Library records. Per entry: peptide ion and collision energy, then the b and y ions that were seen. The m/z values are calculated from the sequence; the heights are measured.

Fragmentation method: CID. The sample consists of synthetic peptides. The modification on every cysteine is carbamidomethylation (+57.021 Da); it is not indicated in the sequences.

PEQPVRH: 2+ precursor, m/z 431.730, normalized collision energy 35
  [156.077, 11.0] <y1>
  [227.103, 43.0] <b2>
  [312.178, 8.0] <y2>
  [318.682, 4.0] <y5(2+)>
  [354.195, 16.0] <b6(2+)>
  [355.161, 70.0] <b3>
  [383.204, 19.0] <y6(2+)>
  [411.246, 34.0] <y3>
  [508.299, 100.0] <y4>
  [551.282, 4.0] <b5>
  [636.358, 67.0] <y5>
  [707.383, 24.0] <b6>
  [765.400, 6.0] <y6>

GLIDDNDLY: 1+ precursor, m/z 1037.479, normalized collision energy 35
  [399.224, 11.0] <b4>
  [514.251, 22.0] <b5>
  [524.235, 2.2] <y4>
  [628.294, 16.5] <b6>
  [639.262, 6.6] <y5>
  [743.321, 80.2] <b7>
  [754.289, 16.5] <y6>
  [856.405, 100.0] <b8>
  [867.373, 20.9] <y7>

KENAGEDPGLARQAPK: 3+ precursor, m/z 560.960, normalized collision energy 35
  [244.166, 2.0] <y2>
  [469.283, 100.0] <y9(2+)>
  [526.796, 8.0] <y10(2+)>
  [541.759, 4.0] <b11(2+)>
  [599.362, 1.0] <y5>
  [619.810, 5.0] <b12(2+)>
  [655.347, 2.0] <y13(2+)>
  [670.399, 4.0] <y6>
  [683.839, 2.0] <b13(2+)>
  [712.368, 11.0] <y14(2+)>
  [719.358, 6.0] <b14(2+)>
  [744.316, 36.0] <b7>
  [767.884, 5.0] <b15(2+)>
  [776.889, 18.0] <y15(2+)>
  [937.558, 4.0] <y9>

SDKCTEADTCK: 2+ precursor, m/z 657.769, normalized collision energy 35
  [307.143, 9.7] <y2>
  [331.161, 6.5] <b3>
  [408.191, 51.6] <y3>
  [491.192, 35.5] <b4>
  [492.692, 6.5] <y8(2+)>
  [504.701, 6.5] <b9(2+)>
  [523.218, 22.6] <y4>
  [556.739, 100.0] <y9(2+)>
  [584.716, 12.9] <b10(2+)>
  [592.240, 12.9] <b5>
  [594.255, 51.6] <y5>
  [614.253, 16.1] <y10(2+)>
  [721.282, 12.9] <b6>
  [723.298, 22.6] <y6>
  [792.319, 9.7] <b7>
  [824.345, 70.9] <y7>
  [907.346, 51.6] <b8>
  [984.376, 87.1] <y8>
  [1008.394, 3.2] <b9>
  [1112.471, 6.5] <y9>
  [1168.425, 9.7] <b10>

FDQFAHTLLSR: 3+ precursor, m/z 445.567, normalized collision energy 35
  [175.119, 2.2] <y1>
  [244.663, 1.1] <y4(2+)>
  [262.151, 3.3] <y2>
  [263.103, 28.6] <b2>
  [363.716, 14.3] <y6(2+)>
  [373.666, 6.6] <b6(2+)>
  [375.235, 15.4] <y3>
  [391.161, 15.4] <b3>
  [399.235, 15.4] <y7(2+)>
  [424.190, 5.5] <b7(2+)>
  [472.769, 53.9] <y8(2+)>
  [480.732, 3.3] <b8(2+)>
  [488.319, 6.6] <y4>
  [536.799, 60.4] <y9(2+)>
  [537.274, 58.3] <b9(2+)>
  [589.367, 9.9] <y5>
  [594.312, 100.0] <y10(2+)>
  [609.267, 1.1] <b5>
  [726.426, 2.2] <y6>
  [797.463, 2.2] <y7>

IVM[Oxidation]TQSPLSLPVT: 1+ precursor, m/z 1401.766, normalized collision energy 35
  [589.301, 2.0] <b5>
  [676.333, 5.0] <b6>
  [726.440, 9.0] <y7>
  [773.386, 2.0] <b7>
  [813.472, 3.0] <y8>
  [886.470, 6.0] <b8>
  [941.530, 2.0] <y9>
  [973.502, 9.0] <b9>
  [1042.578, 3.0] <y10>
  [1086.586, 100.0] <b10>
  [1189.613, 2.0] <y11>
  [1282.708, 15.0] <b12>

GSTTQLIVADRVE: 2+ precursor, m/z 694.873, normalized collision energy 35
  [247.129, 12.0] <y2>
  [347.156, 2.0] <b4>
  [403.230, 26.0] <y3>
  [457.769, 2.0] <y8(2+)>
  [475.215, 5.0] <b5>
  [518.257, 51.0] <y4>
  [521.798, 1.0] <y9(2+)>
  [571.812, 90.0] <b11(2+)>
  [572.322, 43.0] <y10(2+)>
  [588.299, 22.0] <b6>
  [589.294, 100.0] <y5>
  [621.346, 88.0] <b12(2+)>
  [666.362, 15.0] <y12(2+)>
  [688.362, 45.0] <y6>
  [701.383, 8.0] <b7>
  [800.451, 43.0] <b8>
  [801.446, 74.0] <y7>
  [871.488, 29.0] <b9>
  [914.531, 35.0] <y8>
  [986.515, 16.0] <b10>
  [1042.589, 11.0] <y9>
  [1142.616, 51.0] <b11>
  [1143.637, 29.0] <y10>
  [1241.685, 15.0] <b12>

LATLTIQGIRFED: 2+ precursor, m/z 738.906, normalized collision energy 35
  [263.087, 2.0] <y2>
  [286.176, 2.0] <b3>
  [368.685, 2.0] <y6(2+)>
  [399.260, 2.0] <b4>
  [410.156, 19.0] <y3>
  [500.308, 5.0] <b5>
  [534.332, 11.0] <b10(2+)>
  [566.257, 77.0] <y4>
  [596.322, 16.0] <y10(2+)>
  [607.866, 16.0] <b11(2+)>
  [613.392, 9.0] <b6>
  [646.846, 15.0] <y11(2+)>
  [672.388, 100.0] <b12(2+)>
  [679.341, 11.0] <y5>
  [682.364, 11.0] <y12(2+)>
  [798.472, 6.0] <b8>
  [864.421, 29.0] <y7>
  [911.556, 21.0] <b9>
  [977.505, 13.0] <y8>
  [1067.657, 55.0] <b10>
  [1078.553, 20.0] <y9>
  [1191.637, 5.0] <y10>
  [1214.726, 13.0] <b11>
  [1292.684, 2.0] <y11>
  [1343.768, 1.0] <b12>

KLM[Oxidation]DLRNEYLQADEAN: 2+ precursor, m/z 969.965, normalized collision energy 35
  [333.140, 14.3] <y3>
  [448.167, 1.8] <y4>
  [504.249, 19.6] <b4>
  [508.763, 16.1] <b8(2+)>
  [519.205, 3.6] <y5>
  [617.333, 3.6] <b5>
  [646.837, 5.4] <b10(2+)>
  [647.263, 3.6] <y6>
  [661.802, 5.4] <y11(2+)>
  [710.866, 12.5] <b11(2+)>
  [718.344, 3.6] <y12(2+)>
  [746.385, 12.5] <b12(2+)>
  [760.347, 8.9] <y7>
  [773.434, 8.9] <b6>
  [775.858, 3.6] <y13(2+)>
  [803.898, 51.8] <b13(2+)>
  [849.375, 8.9] <y14(2+)>
  [868.420, 35.7] <b14(2+)>
  [887.477, 10.7] <b7>
  [903.938, 100.0] <b15(2+)>
  [905.917, 28.6] <y15(2+)>
  [923.411, 10.7] <y8>
  [1016.519, 7.1] <b8>
  [1052.453, 1.8] <y9>
  [1179.583, 12.5] <b9>
  [1292.667, 25.0] <b10>
  [1322.597, 3.6] <y11>
  [1420.725, 10.7] <b11>
  [1435.681, 28.6] <y12>
  [1491.762, 1.8] <b12>
  [1550.708, 1.8] <y13>
  [1606.789, 1.8] <b13>

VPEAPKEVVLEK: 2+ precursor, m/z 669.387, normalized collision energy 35
  [197.128, 1.0] <b2>
  [276.155, 2.0] <y2>
  [326.171, 3.0] <b3>
  [389.239, 4.0] <y3>
  [397.208, 5.0] <b4>
  [471.287, 2.0] <y8(2+)>
  [488.308, 2.0] <y4>
  [494.261, 2.0] <b5>
  [506.806, 10.0] <y9(2+)>
  [531.813, 3.0] <b10(2+)>
  [571.327, 8.0] <y10(2+)>
  [587.376, 3.0] <y5>
  [596.335, 2.0] <b11(2+)>
  [619.853, 100.0] <y11(2+)>
  [716.419, 2.0] <y6>
  [751.398, 2.0] <b7>
  [844.514, 2.0] <y7>
  [850.467, 3.0] <b8>
  [941.567, 31.0] <y8>
  [949.535, 6.0] <b9>
  [1012.604, 13.0] <y9>
  [1062.619, 8.0] <b10>
  [1141.646, 10.0] <y10>
  [1191.662, 8.0] <b11>
  [1238.699, 1.0] <y11>

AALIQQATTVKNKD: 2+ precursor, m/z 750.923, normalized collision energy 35
  [256.166, 25.0] <b3>
  [262.140, 7.0] <y2>
  [369.250, 17.0] <b4>
  [376.183, 24.0] <y3>
  [403.224, 2.0] <y7(2+)>
  [438.743, 4.0] <y8(2+)>
  [497.308, 14.0] <b5>
  [502.772, 3.0] <y9(2+)>
  [504.278, 54.0] <y4>
  [563.335, 8.0] <b11(2+)>
  [566.801, 14.0] <y10(2+)>
  [603.346, 23.0] <y5>
  [620.356, 11.0] <b12(2+)>
  [623.344, 49.0] <y11(2+)>
  [625.367, 24.0] <b6>
  [679.886, 40.0] <y12(2+)>
  [684.404, 100.0] <b13(2+)>
  [696.404, 31.0] <b7>
  [704.394, 42.0] <y6>
  [715.404, 19.0] <y13(2+)>
  [797.452, 11.0] <b8>
  [805.441, 39.0] <y7>
  [876.479, 55.0] <y8>
  [898.499, 16.0] <b9>
  [997.568, 19.0] <b10>
  [1004.537, 37.0] <y9>
  [1125.663, 11.0] <b11>
  [1132.596, 39.0] <y10>
  [1239.706, 25.0] <b12>
  [1245.680, 10.0] <y11>
  [1358.764, 1.0] <y12>

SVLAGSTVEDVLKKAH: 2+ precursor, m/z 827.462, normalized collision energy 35
  [300.192, 12.0] <b3>
  [355.209, 28.0] <y3>
  [371.229, 12.0] <b4>
  [428.250, 4.0] <b5>
  [470.267, 4.0] <y8(2+)>
  [483.304, 28.0] <y4>
  [515.282, 8.0] <b6>
  [570.325, 8.0] <y10(2+)>
  [596.388, 28.0] <y5>
  [613.841, 12.0] <y11(2+)>
  [616.330, 8.0] <b7>
  [642.351, 40.0] <y12(2+)>
  [650.361, 16.0] <b13(2+)>
  [677.870, 72.0] <y13(2+)>
  [695.456, 52.0] <y6>
  [714.409, 8.0] <b14(2+)>
  [715.398, 8.0] <b8>
  [734.412, 100.0] <y14(2+)>
  [749.927, 88.0] <b15(2+)>
  [783.946, 32.0] <y15(2+)>
  [810.483, 76.0] <y7>
  [844.441, 8.0] <b9>
  [939.526, 60.0] <y8>
  [959.468, 24.0] <b10>
  [1038.594, 44.0] <y9>
  [1058.536, 16.0] <b11>
  [1139.642, 36.0] <y10>
  [1171.620, 16.0] <b12>
  [1226.674, 20.0] <y11>
  [1283.695, 60.0] <y12>
  [1299.715, 4.0] <b13>
  [1354.733, 28.0] <y13>
  [1427.810, 32.0] <b14>
  [1467.817, 8.0] <y14>
  [1498.848, 88.0] <b15>

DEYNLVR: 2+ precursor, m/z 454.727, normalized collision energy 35
  [175.119, 14.0] <y1>
  [245.077, 48.0] <b2>
  [274.187, 21.0] <y2>
  [332.692, 4.0] <y5(2+)>
  [387.271, 12.0] <y3>
  [397.214, 2.0] <y6(2+)>
  [408.140, 12.0] <b3>
  [501.314, 29.0] <y4>
  [522.183, 6.0] <b4>
  [635.267, 12.0] <b5>
  [664.378, 100.0] <y5>
  [734.336, 10.0] <b6>

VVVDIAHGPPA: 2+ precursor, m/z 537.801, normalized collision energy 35
  [187.108, 9.0] <y2>
  [199.144, 24.0] <b2>
  [284.160, 7.0] <y3>
  [298.213, 5.0] <b3>
  [331.685, 1.0] <y7(2+)>
  [341.182, 7.0] <y4>
  [389.198, 1.0] <y8(2+)>
  [396.224, 1.0] <b8(2+)>
  [413.239, 6.0] <b4>
  [438.732, 26.0] <y9(2+)>
  [444.751, 14.0] <b9(2+)>
  [478.241, 11.0] <y5>
  [488.267, 6.0] <y10(2+)>
  [493.277, 13.0] <b10(2+)>
  [526.324, 17.0] <b5>
  [549.278, 21.0] <y6>
  [597.361, 5.0] <b6>
  [662.362, 12.0] <y7>
  [734.420, 13.0] <b7>
  [777.389, 27.0] <y8>
  [791.441, 11.0] <b8>
  [876.457, 100.0] <y9>
  [888.494, 27.0] <b9>
  [975.526, 3.0] <y10>